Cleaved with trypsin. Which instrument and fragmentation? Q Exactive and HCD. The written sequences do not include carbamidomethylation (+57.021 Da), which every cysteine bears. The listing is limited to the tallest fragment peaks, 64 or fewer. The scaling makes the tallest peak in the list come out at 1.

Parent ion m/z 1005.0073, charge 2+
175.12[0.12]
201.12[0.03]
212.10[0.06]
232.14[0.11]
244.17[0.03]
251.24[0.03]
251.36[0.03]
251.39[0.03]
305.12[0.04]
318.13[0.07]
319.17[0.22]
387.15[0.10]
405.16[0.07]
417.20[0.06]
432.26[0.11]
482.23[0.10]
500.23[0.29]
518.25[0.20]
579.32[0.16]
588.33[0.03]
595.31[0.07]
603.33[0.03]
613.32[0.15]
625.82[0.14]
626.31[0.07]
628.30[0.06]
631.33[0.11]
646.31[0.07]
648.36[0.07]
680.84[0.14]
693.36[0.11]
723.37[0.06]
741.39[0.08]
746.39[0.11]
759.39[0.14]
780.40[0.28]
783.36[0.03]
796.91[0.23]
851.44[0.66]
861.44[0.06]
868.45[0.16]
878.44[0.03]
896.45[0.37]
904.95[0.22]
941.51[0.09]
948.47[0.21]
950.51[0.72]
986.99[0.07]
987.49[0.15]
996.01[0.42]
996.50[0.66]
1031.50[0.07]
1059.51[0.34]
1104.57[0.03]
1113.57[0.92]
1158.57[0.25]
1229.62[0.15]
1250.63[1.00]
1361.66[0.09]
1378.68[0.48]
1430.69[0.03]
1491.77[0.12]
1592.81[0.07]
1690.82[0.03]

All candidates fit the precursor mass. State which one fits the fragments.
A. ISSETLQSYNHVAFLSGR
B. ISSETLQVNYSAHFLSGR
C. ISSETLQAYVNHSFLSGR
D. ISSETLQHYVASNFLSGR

Candidate D: ISSETLQHYVASNFLSGR. b and y ions matched to peaks: 22 for A, 22 for B, 22 for C and 30 for D.

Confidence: 0.99
Ions assigned:
175.12	y1
201.12	b2
232.14	y2
318.13	int. SET
319.17	y3
405.16	int. SSET
417.20	b4
432.26	y4
500.23	b5-18
518.25	b5
579.32	y5
603.33	a6
613.32	b6-18
625.82	y11^2
631.33	b6
680.84	y12-18^2
693.36	y6
746.39	y13^2
759.39	b7
780.40	y7
796.91	y14^2
851.44	y8
861.44	y15^2
868.45	a8
878.44	b8-18
896.45	b8
904.95	y16^2
948.47	y17^2
950.51	y9
996.01	precursor-18^2
996.50	precursor-17^2
1059.51	b9
1113.57	y10
1158.57	b10
1229.62	b11
1250.63	y11
1361.66	y12-17
1378.68	y12
1430.69	b13
1491.77	y13
1592.81	y14